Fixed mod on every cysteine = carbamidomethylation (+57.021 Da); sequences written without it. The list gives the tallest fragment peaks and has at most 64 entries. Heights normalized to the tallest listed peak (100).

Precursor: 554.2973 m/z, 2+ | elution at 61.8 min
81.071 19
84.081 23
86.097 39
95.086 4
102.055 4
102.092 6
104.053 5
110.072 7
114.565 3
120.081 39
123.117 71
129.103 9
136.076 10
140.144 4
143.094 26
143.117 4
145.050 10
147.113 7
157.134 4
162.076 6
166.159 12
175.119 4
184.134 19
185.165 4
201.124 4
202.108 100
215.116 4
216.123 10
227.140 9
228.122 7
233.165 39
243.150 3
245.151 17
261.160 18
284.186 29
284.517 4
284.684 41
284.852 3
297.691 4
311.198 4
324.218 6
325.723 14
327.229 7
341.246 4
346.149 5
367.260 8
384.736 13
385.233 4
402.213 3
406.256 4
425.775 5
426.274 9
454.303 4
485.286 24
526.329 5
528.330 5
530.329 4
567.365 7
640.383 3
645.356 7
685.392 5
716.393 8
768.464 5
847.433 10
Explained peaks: immonium K-NH3 (84.081), immonium L/I (86.097), immonium M (104.053), immonium F (120.081), y1-H2O (129.103), y1 (147.113), a2 (233.165), b2-H2O (243.150), b2 (261.160), y5 (530.329), y6 (645.356), y7 (716.393), y8 (847.433)
Rank 1: FLMAN[Deamidated]GNLVK (80%)

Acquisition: Species: Ectocarpus siliculosus. The sample: strain: Ec32; material: histones from isolated nuclei; extract: acid-extracted histones, SDS-PAGE gel band, protease digest. Digestion of the proteins employed trypsin. Spectra from Q Exactive HF-X, fragmentation method HCD.